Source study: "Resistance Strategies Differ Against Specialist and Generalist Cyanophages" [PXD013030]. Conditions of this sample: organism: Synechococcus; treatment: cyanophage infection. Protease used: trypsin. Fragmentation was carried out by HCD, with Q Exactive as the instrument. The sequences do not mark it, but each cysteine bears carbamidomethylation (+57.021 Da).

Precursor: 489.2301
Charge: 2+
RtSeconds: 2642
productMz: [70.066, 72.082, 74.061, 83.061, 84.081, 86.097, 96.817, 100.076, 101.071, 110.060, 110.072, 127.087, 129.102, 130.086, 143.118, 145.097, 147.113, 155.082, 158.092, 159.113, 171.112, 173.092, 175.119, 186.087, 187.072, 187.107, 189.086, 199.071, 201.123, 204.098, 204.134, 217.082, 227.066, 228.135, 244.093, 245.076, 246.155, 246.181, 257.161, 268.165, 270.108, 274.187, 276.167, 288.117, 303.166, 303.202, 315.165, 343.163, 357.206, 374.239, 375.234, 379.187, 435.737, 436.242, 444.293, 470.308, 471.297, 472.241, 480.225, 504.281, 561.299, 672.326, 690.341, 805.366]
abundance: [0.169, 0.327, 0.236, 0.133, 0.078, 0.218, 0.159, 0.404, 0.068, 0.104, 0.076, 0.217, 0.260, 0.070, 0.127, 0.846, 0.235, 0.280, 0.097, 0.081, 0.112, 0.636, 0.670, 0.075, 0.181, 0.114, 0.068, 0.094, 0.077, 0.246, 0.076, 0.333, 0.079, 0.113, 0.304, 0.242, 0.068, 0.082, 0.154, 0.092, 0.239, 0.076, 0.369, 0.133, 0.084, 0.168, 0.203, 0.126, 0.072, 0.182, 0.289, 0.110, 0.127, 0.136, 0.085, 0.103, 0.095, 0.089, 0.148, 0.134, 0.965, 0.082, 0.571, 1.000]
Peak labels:
ion	m/z
y1	175.119
y2	276.167
y3	375.234
y4	504.281
y5	561.299
y6	690.341
y7	805.366
b2	173.092
b3	288.117
y1-17	158.092
y6-18	672.326
b2-18	155.082
b3-18	270.108
a2	145.097
prec-18^2	480.225
int EG	187.072
int TD-28	189.086
int TD-18	199.071
int VT	201.123
int TD	217.082
int DE-18	227.066
int DE	245.076
immonium V	72.082
immonium T	74.061
What it could be:
- ATDEGEVTR (99%)
Chemical formula: C38H64N12O18
Precursor error: -0.5 ppm
Bond coverage: 7 of 8
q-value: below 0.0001
Neutral mass: 976.446 Da